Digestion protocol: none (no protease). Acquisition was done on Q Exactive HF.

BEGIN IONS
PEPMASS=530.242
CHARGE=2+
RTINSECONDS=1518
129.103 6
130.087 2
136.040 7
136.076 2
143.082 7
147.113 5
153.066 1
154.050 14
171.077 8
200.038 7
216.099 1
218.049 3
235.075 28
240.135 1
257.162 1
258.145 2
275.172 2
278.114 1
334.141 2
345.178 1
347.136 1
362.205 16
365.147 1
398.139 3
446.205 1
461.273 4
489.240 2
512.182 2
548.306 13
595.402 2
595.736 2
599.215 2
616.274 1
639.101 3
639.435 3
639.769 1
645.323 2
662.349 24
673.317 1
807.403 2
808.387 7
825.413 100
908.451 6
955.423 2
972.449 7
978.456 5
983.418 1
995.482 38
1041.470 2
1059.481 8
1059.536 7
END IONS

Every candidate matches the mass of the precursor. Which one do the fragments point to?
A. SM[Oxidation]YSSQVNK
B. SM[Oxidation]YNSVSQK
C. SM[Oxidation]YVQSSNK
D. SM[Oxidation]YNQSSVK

B; SM[Oxidation]YNSVSQK.

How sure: 0.99
Annotated peaks: 147.113: y1 | 275.172: y2 | 362.205: y3 | 461.273: y4 | 548.306: y5 | 662.349: y6 | 825.413: y7 | 972.449: y8 | 235.075: b2 | 398.139: b3 | 512.182: b4 | 599.215: b5 | 129.103: y1-H2O | 130.087: y1-NH3 | 257.162: y2-H2O | 258.145: y2-NH3 | 345.178: y3-NH3 | 645.323: y6-NH3 | 807.403: y7-H2O | 808.387: y7-NH3 | 908.451: y8-CH4SO | 955.423: y8-NH3 | 171.077: b2-CH4SO | 334.141: b3-CH4SO | 1059.481: precursor | 216.099: internal SQ | 278.114: internal YN | 347.136: internal YNS-H2O | 365.147: internal YNS | 136.076: imm(Y)